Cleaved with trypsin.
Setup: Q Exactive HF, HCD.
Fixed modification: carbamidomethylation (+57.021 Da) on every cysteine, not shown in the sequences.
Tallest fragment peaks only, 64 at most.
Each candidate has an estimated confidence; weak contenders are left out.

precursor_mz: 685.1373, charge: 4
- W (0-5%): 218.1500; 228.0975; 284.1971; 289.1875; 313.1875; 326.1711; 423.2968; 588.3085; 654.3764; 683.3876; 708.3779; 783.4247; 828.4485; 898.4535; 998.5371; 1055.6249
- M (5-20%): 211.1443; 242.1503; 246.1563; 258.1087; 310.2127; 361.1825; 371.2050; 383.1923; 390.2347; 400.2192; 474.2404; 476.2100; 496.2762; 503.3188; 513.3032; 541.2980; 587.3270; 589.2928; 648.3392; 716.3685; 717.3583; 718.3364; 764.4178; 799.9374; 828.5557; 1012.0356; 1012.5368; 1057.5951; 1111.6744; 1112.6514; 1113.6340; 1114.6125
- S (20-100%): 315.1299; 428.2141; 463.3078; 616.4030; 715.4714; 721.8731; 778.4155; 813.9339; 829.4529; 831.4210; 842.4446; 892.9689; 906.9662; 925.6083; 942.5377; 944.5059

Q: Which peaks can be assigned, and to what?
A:
y2: 218.15
y3: 289.19
y4: 390.23
y5: 503.32
y6: 616.40
y7: 715.47
y8: 828.56
y9: 925.61
y9^2: 463.31
y11: 1111.67
b3: 371.21
b6: 683.39
b11^2: 648.34
b12^2: 721.87
b13^2: 778.42
b14^2: 813.93
b15^2: 842.44
b16^2: 906.97
b18^2: 1012.04
b16-NH3^2: 898.45
internal PL: 211.14
internal LQ: 242.15
internal PLV: 310.21
internal LQA: 313.19
internal PLVI: 423.30
b18^2 M+1: 1012.54

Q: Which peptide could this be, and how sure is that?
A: RVDLQAPTREEFLAGEPLVILTAAK
Match probability: 99%
Further peaks fit a co-eluting peptide: DAAGILLEINNAR/2 at m/z 685.38, with y2 246.16, b3 258.11, b4 315.13, b5 428.21, y4 474.24, b6 541.30, y5 587.33, y6 716.37, b8 783.42, y7 829.45, y8 942.54, y9 1055.62